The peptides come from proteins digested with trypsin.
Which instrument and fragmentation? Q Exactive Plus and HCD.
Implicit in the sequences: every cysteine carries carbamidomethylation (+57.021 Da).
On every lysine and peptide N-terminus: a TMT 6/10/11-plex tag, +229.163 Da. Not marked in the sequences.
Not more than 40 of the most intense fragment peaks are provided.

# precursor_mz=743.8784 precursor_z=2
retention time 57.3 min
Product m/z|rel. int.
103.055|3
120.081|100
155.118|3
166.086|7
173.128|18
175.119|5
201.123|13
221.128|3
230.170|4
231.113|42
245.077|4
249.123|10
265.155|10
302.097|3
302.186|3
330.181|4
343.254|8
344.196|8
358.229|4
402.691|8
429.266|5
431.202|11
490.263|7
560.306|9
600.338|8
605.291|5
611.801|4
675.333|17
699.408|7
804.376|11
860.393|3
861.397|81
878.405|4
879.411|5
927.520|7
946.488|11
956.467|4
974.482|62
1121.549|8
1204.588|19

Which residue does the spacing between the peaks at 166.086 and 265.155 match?
The two peaks differ by 99.069; this matches valine (V), residue mass 99.068.

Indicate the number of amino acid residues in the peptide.
The peptide is 11 residues long.

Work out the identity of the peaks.
- y1, 166.086
- y2, 265.155
- b1, 358.229
- b2, 429.266
- b3, 560.306
- b4, 675.333
- b5, 804.376
- b6, 861.397
- b7, 974.482
- b8, 1121.549
- b7-H2O, 956.467
- b9-H2O, 1204.588
- a7, 946.488
- internal-TV-CO, 173.128
- internal-TV, 201.123
- internal-FT-CO, 221.128
- internal-FT-H2O, 231.113
- internal-DE, 245.077
- internal-FT, 249.123
- internal-DEG, 302.097
- immonium F, 120.081
- cleaved tag, 230.170

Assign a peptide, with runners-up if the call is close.
1. QAMDEGLFTVF: very strong

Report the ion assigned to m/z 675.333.
The annotation at m/z 675.333 is b4, which stands for the first 4 residues (QAMD), charge 1+.

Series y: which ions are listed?
y1 and y2.